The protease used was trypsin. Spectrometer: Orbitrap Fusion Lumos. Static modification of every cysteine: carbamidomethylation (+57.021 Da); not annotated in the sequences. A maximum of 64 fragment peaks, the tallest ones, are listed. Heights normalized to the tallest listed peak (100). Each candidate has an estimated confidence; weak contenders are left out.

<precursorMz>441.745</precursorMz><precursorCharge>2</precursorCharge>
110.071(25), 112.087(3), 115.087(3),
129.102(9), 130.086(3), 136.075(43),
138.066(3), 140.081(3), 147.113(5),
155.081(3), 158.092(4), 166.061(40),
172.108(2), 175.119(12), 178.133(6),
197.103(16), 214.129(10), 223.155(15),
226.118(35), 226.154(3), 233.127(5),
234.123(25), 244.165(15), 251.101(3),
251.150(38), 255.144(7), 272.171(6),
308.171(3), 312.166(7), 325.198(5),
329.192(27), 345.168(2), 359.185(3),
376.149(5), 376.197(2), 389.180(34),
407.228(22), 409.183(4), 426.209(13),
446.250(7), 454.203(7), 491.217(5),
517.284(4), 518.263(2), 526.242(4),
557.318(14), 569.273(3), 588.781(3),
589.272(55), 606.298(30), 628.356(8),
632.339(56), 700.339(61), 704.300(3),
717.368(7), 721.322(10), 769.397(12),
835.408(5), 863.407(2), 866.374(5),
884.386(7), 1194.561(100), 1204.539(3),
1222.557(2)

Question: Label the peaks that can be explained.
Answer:
110.071 → imm(H)
129.102 → y1-H2O
130.086 → y1-NH3
136.075 → imm(Y)
147.113 → y1
223.155 → a2
226.154 → y2-H2O
244.165 → y2
251.150 → b2
389.180 → internal PQY
407.228 → y3
518.263 → y4-NH3
526.242 → internal HPQY
632.339 → y5
769.397 → y6

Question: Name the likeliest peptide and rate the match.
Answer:
#1 IHPQYPK - 0.98
Another precursor seems to contribute: KGRPYDYNGPR [z=3] - y1 175.119, y2 272.171, y3 329.192, y5 606.298, b6 717.368, y6 721.322, y7 884.386, y10 1194.561